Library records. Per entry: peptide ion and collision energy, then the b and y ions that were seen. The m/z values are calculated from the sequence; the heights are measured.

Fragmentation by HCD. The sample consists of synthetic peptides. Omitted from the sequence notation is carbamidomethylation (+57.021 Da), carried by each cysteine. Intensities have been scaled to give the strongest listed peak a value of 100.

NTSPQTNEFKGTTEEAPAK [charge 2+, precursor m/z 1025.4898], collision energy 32
147.113 14 y1
216.098 42 b2
218.150 11 y2
315.203 100 y3
386.240 30 y4
515.282 13 y5
745.373 9 y7
761.873 9 y14(2+)
872.374 10 b8
874.429 94 y16(2+)
903.442 45 y9
917.945 31 y17(2+)
1031.537 26 y10
1178.605 20 y11
1307.648 13 y12
1421.691 21 y13
1522.738 20 y14
1735.777 10 b16
1747.850 22 y16

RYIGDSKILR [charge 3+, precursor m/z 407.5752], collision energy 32
175.119 28 y1
265.195 5 y4(2+)
288.203 34 y2
308.711 19 y5(2+)
320.172 11 b2
401.287 100 y3
433.256 7 b3
490.277 15 b4
529.382 11 y4
605.304 84 b5
616.414 7 y5
692.336 9 b6
731.441 2 y6
788.462 3 y7
820.431 4 b7

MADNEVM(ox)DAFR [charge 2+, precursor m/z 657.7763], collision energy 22
175.119 21 y1
203.085 49 b2
318.112 31 b3
322.187 27 y2
393.224 19 y3
432.155 17 b4
499.224 9 y8(2+)
508.251 32 y4
556.737 39 y9(2+)
561.197 43 b5
592.256 33 y10(2+)
655.287 89 y5
660.266 17 b6
754.355 100 y6
807.301 6 b7
883.398 34 y7
922.328 7 b8
993.365 6 b9
997.441 31 y8
1112.468 66 y9
1140.434 5 b10
1183.505 19 y10

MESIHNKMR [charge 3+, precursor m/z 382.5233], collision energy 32
175.119 44 y1
261.090 11 b2
306.159 17 y2
343.182 100 y5(2+)
399.724 9 y6(2+)
434.254 30 y3
443.240 29 y7(2+)
507.761 21 y8(2+)
548.297 73 y4
685.356 62 y5

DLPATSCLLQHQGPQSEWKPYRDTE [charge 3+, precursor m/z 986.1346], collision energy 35
148.060 3 y1
229.118 15 b2
326.171 14 b3
390.680 1 y6(2+)
397.208 5 b4
454.727 3 y7(2+)
498.256 3 b5
520.236 5 y4
547.767 2 y8(2+)
612.288 5 y9(2+)
655.804 2 y10(2+)
683.299 4 y5
711.346 2 b13(2+)
768.360 8 y12(2+)
780.352 100 y6
796.871 11 y13(2+)
858.403 2 b8
860.900 7 y14(2+)
867.417 3 b16(2+)
908.447 19 y7
929.429 21 y15(2+)
993.459 7 y16(2+)
1050.001 11 y17(2+)
1094.526 14 y8
1106.543 6 y18(2+)
1137.552 2 b20(2+)
1186.558 6 y19(2+)
1223.569 4 y9
1230.074 9 y20(2+)
1280.598 11 y21(2+)
1310.601 6 y10
1316.116 6 y22(2+)
1364.663 9 b12